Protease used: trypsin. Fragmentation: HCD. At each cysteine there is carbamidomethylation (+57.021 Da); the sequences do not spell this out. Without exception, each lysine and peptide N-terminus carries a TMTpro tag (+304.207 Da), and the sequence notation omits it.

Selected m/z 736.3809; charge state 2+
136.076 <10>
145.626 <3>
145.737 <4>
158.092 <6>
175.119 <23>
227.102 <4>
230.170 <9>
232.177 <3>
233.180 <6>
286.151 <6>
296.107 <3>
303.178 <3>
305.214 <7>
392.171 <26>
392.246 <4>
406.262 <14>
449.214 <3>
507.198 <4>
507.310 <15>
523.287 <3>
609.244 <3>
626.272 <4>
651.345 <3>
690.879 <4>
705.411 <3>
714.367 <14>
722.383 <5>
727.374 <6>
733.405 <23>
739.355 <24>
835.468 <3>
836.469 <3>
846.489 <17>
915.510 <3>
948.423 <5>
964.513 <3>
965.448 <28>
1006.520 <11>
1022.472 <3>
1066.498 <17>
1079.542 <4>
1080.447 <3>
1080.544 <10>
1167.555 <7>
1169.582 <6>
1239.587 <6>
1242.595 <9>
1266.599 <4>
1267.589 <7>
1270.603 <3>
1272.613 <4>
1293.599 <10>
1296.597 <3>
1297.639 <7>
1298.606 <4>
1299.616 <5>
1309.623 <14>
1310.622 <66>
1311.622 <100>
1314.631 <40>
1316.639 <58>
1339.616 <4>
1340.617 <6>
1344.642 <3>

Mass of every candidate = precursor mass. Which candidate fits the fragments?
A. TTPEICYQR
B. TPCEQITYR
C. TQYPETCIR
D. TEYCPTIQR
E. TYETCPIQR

Candidate A. The matched b and y ions number 13 for A, 4 for B, 4 for C, 6 for D and 6 for E.

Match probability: 99%
Assignments: 136.076 is immonium Y; 158.092 is y1-NH3; 175.119 is y1; 286.151 is y2-NH3; 303.178 is y2; 305.214 is intact tag; 406.262 is b1; 449.214 is y3-NH3; 507.310 is b2; 609.244 is y4-NH3; 626.272 is y4; 705.411 is a4; 727.374 is p-H2O++; 733.405 is b4; 739.355 is y5; 846.489 is b5; 948.423 is y7-NH3; 965.448 is y7; 1006.520 is b6; 1066.498 is y8; 1169.582 is b7; 1297.639 is b8
Likely interfering peptide: SMQAIEDCGR/2 at m/z 735.85, with 392.171 is y3; 507.198 is y4; 523.287 is b2; 651.345 is b3; 722.383 is b4; 835.468 is b5; 964.513 is b6; 1079.542 is b7; 1296.597 is b9